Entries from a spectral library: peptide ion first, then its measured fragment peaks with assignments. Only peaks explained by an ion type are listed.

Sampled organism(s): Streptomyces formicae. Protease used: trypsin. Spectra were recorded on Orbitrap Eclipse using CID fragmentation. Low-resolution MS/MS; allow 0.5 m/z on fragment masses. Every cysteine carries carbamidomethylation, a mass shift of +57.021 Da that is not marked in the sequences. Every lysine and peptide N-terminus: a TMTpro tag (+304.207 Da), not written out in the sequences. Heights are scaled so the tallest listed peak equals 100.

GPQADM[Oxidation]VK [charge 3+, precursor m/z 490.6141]
349.19, 9 "y3^2+"
362.10, 4 "b1"
387.17, 14 "b5^2+"
406.69, 8 "y4^2+"
451.31, 97 "y1"
452.28, 31 "y1 iso1"
459.33, 6 "b2"
460.71, 100 "b6^2+"
501.32, 9 "b7-18^2+"
510.23, 28 "b7^2+"
550.38, 25 "y2"
551.37, 4 "y2 iso1"
587.34, 14 "b3"
588.29, 3 "b3 iso1"
658.35, 10 "b4"
659.40, 3 "b4 iso1"
697.36, 3 "y3"
773.45, 9 "b5"
774.40, 2 "b5 iso1"
920.39, 4 "b6"
Posterior probability: 99%

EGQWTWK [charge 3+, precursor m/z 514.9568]
159.04, 8 "W immonium"
319.18, 24 "y2^2+"
369.69, 25 "y3^2+"
403.20, 17 "b4^2+"
444.74, 9 "b5-18^2+"
451.35, 98 "y1"
452.32, 13 "y1 iso1"
453.75, 100 "b5^2+"
462.76, 10 "y4^2+"
509.04, 65 "prec-18^3+"
537.83, 76 "b6-18^2+"
546.75, 20 "b6^2+"
619.34, 17 "b3"
620.24, 2 "b3 iso1"
637.42, 71 "y2"
638.42, 14 "y2 iso1"
738.45, 7 "y3"
739.37, 3 "y3 iso1"
805.48, 18 "b4"
806.42, 5 "b4 iso1"
888.48, 8 "b5-18"
906.48, 24 "b5"
907.45, 8 "b5 iso1"
Posterior probability: 95%

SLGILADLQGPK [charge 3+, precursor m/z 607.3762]
274.65, 8 "y2^2+"
367.20, 8 "y4^2+"
392.21, 2 "b1"
394.74, 13 "b5^2+"
423.71, 3 "y5^2+"
430.23, 17 "b6^2+"
451.29, 47 "y1"
452.31, 5 "y1 iso1"
478.81, 2 "b7-18^2+"
481.27, 3 "y6^2+"
487.76, 42 "b7^2+"
544.81, 19 "b8^2+"
548.36, 82 "y2"
549.33, 13 "y2 iso1"
587.39, 10 "y3-18"
627.85, 5 "b10-18^2+"
636.86, 100 "b10^2+"
675.41, 15 "b4"
716.43, 5 "y4-17"
733.35, 18 "y4"
734.33, 5 "y4 iso1"
788.49, 10 "b5"
859.56, 9 "b6"
860.47, 2 "b6 iso1"
974.54, 25 "b7"
975.55, 9 "b7 iso1"
1087.63, 8 "b8"
1088.59, 3 "b8 iso1"
1272.71, 3 "b10"
Posterior probability: 99%

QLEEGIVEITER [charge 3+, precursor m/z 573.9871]
175.07, 4 "y1"
304.15, 23 "y2"
373.70, 23 "y6^2+"
405.19, 34 "y3"
406.20, 4 "y3 iso1"
430.35, 5 "y7^2+"
431.22, 27 "b5^2+"
433.29, 6 "b1"
458.76, 7 "y8^2+"
487.74, 82 "b6^2+"
500.24, 7 "y4-18"
518.33, 39 "y4 or a2"
523.26, 11 "y9^2+"
537.29, 100 "b7^2+"
546.32, 13 "b2"
601.81, 42 "b8^2+"
629.29, 6 "y5-18"
647.33, 70 "y5"
648.32, 18 "y5 iso1"
658.37, 42 "b9^2+"
675.38, 10 "b3"
708.89, 56 "b10^2+"
746.38, 67 "y6"
764.45, 8 "b11-18^2+"
773.37, 4 "b11^2+"
804.44, 6 "b4"
859.47, 4 "y7"
861.44, 40 "b5"
862.43, 10 "b5 iso1"
916.45, 6 "y8"
974.54, 22 "b6"
975.54, 5 "b6 iso1"
Posterior probability: 99%

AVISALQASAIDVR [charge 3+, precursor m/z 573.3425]
175.11, 3 "y1"
274.17, 22 "y2"
373.72, 21 "b5^2+"
389.23, 24 "y3"
390.20, 3 "y3 iso1"
430.35, 78 "y8^2+"
475.29, 3 "b2"
486.80, 5 "y9^2+"
494.32, 23 "b7^2+"
502.28, 39 "y4"
503.24, 7 "y4 iso1"
522.41, 2 "y10^2+"
529.85, 100 "b8^2+"
564.35, 8 "b9-18^2+"
588.37, 7 "b3"
600.01, 72 "b10-18^2+"
608.80, 10 "b10^2+"
657.45, 3 "b4-18"
660.37, 47 "y6"
661.32, 12 "y6 iso1"
665.37, 33 "b11^2+"
675.44, 3 "b4"
713.35, 3 "y7-18"
713.89, 4 "b12-18^2+"
723.06, 6 "b12^2+"
731.45, 33 "y7"
732.40, 8 "y7 iso1"
746.46, 30 "b5"
747.46, 7 "b5 iso1"
772.90, 8 "b13^2+"
859.51, 31 "b6 or y8"
972.50, 2 "y9"
Posterior probability: 99%